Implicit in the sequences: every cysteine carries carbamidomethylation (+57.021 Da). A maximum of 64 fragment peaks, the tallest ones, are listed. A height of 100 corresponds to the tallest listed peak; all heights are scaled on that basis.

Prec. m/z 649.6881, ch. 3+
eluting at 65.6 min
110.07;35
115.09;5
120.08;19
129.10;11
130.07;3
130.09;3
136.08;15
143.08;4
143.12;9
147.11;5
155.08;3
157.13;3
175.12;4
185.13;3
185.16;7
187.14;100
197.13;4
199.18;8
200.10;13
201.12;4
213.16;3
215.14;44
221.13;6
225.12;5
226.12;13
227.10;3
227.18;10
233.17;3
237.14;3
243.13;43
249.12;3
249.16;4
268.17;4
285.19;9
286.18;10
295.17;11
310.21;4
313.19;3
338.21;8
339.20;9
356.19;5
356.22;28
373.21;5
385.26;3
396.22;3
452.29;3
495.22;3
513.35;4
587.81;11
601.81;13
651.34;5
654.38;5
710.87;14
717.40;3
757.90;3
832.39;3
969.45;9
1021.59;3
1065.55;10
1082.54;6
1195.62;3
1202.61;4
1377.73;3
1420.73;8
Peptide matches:
- TLAAGLPQILHQSNFHVT (fairly high)
Formula: C88H139N25O25
Mass error: +2.6 ppm
Intensity explained: 57%
Residues the ladder does not order: T1-L2, A4-L6, P7-Q8, Q12-F15, H16-T18
Annotated peaks: 110.07 -> imm H, 115.09 -> internal-AA-CO, 120.08 -> imm F, 143.08 -> internal-AA, 157.13 -> internal-LA-CO, 185.13 -> internal-LA, 187.14 -> a(2), 197.13 -> b(2)-H2O, 199.18 -> internal-IL-CO, 200.10 -> internal-AAG, 201.12 -> y(2)-H2O, 215.14 -> b(2), 226.12 -> internal-PQ, 227.18 -> internal-IL, 237.14 -> internal-HV, 268.17 -> b(3)-H2O, 286.18 -> b(3), 313.19 -> internal-LAAG, 339.20 -> b(4)-H2O, 356.19 -> y(3), 396.22 -> b(5)-H2O, 452.29 -> internal-LPQI, 710.87 -> y(12)^2, 717.40 -> internal-PQILHQ, 832.39 -> y(7), 969.45 -> y(8), 1082.54 -> y(9), 1195.62 -> y(10), 1420.73 -> y(12)

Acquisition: Digestion: trypsin. For these measurements the instrument was Orbitrap Exploris 480 and fragmentation was done by HCD.